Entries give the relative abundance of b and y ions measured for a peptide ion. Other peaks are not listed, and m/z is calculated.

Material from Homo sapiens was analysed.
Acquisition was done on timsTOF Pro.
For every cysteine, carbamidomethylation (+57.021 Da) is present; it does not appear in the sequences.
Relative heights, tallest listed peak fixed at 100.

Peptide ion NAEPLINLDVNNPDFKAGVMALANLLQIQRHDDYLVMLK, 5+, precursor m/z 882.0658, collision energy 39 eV
<peaks>
315.1299|100 "b3"
391.2374|5 "y3"
412.1827|31 "b4"
525.2667|22 "b5"
603.3898|20 "y5"
638.3508|26 "b6"
752.3937|22 "b7"
765.9085|46 "y12^2+"
766.4532|30 "y6"
829.9378|29 "y13^2+"
865.4778|32 "b8"
881.4801|14 "y7"
886.4798|35 "y14^2+"
980.5048|19 "b9"
1000.0433|40 "y16^2+"
1011.5182|10 "b19^2+"
1035.5619|69 "y17^2+"
1079.5731|14 "b10"
1092.1039|29 "y18^2+"
1112.5570|34 "b21^2+"
1127.6224|34 "y19^2+"
1193.1427|51 "y20^2+"
1271.1876|28 "y22^2+"
1306.7062|21 "y23^2+"
1307.6591|28 "b12"
</peaks>

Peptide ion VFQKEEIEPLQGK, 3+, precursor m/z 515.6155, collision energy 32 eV
<peaks>
332.1928|63 "y3"
445.2769|66 "y4"
503.2976|32 "b4"
542.3297|59 "y5"
585.8219|100 "y10^2+"
632.3402|77 "b5"
671.3561|79 "b11^2+"
671.3723|92 "y6"
761.3828|70 "b6"
874.4669|79 "b7"
1042.5415|66 "y9"
</peaks>

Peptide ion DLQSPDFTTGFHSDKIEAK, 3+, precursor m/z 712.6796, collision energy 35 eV
<peaks>
357.1768|80 "b3"
444.2089|7 "b4"
588.3715|59 "y5"
616.8171|100 "y11^2+"
667.3409|74 "y12^2+"
703.3985|6 "y6"
740.8752|69 "y13^2+"
790.4305|49 "y7"
846.9150|73 "y15^2+"
890.4310|71 "y16^2+"
</peaks>

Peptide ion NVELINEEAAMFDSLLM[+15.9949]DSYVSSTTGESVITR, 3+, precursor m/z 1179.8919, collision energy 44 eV
<peaks>
276.1666|63 "y2"
343.1612|86 "b3"
456.2453|97 "b4"
488.3191|100 "y4"
569.3293|65 "b5"
575.3511|67 "y5"
683.3723|9 "b6"
761.4152|36 "y7"
862.4629|10 "y8"
874.9040|56 "y16^2+"
931.4460|8 "y17^2+"
963.5106|41 "y9"
1012.4946|94 "b9"
1031.5040|71 "y19^2+"
1083.5317|10 "b10"
1089.0176|64 "y20^2+"
1137.5746|50 "y11"
1228.0720|53 "y22^2+"
1236.6431|45 "y12"
1299.1091|58 "y24^2+"
1399.7063|19 "y13"
</peaks>

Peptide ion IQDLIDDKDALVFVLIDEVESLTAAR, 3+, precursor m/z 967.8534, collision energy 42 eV
<peaks>
246.1561|11 "y2"
317.1932|24 "y3"
357.1768|22 "b3"
418.2408|48 "y4"
470.2609|37 "b4"
471.2505|17 "b8^2+"
531.3250|22 "y5"
564.2826|26 "b10^2+"
583.3450|32 "b5"
602.3144|16 "y11^2+"
618.3569|36 "y6"
620.8246|34 "b11^2+"
658.8564|16 "y12^2+"
670.3588|49 "b12^2+"
698.3719|15 "b6"
708.3907|14 "y13^2+"
743.8930|100 "b13^2+"
747.3995|75 "y7"
781.9249|13 "y14^2+"
793.4272|38 "b14^2+"
813.3989|12 "b7"
831.4590|11 "y15^2+"
846.4680|48 "y8"
849.9693|21 "b15^2+"
906.5113|50 "b16^2+"
941.4938|11 "b8"
964.0248|14 "b17^2+"
975.5106|42 "y9"
981.0331|14 "y18^2+"
1028.5460|22 "b18^2+"
1056.5208|8 "b9"
1090.5375|69 "y10"
1127.5579|15 "b10"
1142.6016|11 "b20^2+"
1186.1176|11 "b21^2+"
1203.6216|10 "y11"
1240.6420|8 "b11"
1242.6597|7 "b22^2+"
1293.1835|8 "b23^2+"
1316.7056|12 "y12"
1330.7051|11 "y24^2+"
1339.7103|13 "b12"
1415.7740|7 "y13"
1486.7788|15 "b13"
1585.8472|5 "b14"
1698.9313|7 "b15"
</peaks>